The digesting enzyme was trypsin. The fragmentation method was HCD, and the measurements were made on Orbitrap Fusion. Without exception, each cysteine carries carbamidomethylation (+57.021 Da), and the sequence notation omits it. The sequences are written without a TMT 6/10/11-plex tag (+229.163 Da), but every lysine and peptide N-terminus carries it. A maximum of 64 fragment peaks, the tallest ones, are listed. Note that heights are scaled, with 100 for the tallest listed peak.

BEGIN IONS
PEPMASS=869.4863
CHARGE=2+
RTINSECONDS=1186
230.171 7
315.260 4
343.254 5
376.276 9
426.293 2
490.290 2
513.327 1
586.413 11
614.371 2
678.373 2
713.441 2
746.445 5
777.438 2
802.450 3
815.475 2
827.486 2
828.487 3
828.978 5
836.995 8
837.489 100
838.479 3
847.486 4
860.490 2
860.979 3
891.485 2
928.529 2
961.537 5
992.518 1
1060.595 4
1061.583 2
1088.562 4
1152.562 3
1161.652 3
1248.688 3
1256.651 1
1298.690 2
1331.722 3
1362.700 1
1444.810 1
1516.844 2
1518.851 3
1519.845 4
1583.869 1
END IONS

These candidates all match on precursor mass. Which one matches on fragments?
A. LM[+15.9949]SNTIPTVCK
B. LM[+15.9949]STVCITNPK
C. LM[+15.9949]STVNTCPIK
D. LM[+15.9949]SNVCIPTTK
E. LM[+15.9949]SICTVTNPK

Final answer: C, LM[+15.9949]STVNTCPIK.

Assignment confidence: 0.99
Annotation: 376.276 is y1; 586.413 is y3; 746.445 is y4; 847.486 is y5; 961.537 is y6; 1060.595 is y7; 1161.652 is y8; 1248.688 is y9; 343.254 is b1; 490.290 is b2; 678.373 is b4; 777.438 is b5; 891.485 is b6; 1152.562 is b8; 1362.700 is b10; 1331.722 is y10-CH4SO; 426.293 is b2-CH4SO; 513.327 is b3-CH4SO; 614.371 is b4-CH4SO; 713.441 is b5-CH4SO; 827.486 is b6-CH4SO; 928.529 is b7-CH4SO; 1088.562 is b8-CH4SO; 315.260 is a1; 837.489 is p-CH4SO(2+); 860.490 is p-H2O(2+); 860.979 is p-NH3(2+); 230.171 is whole tag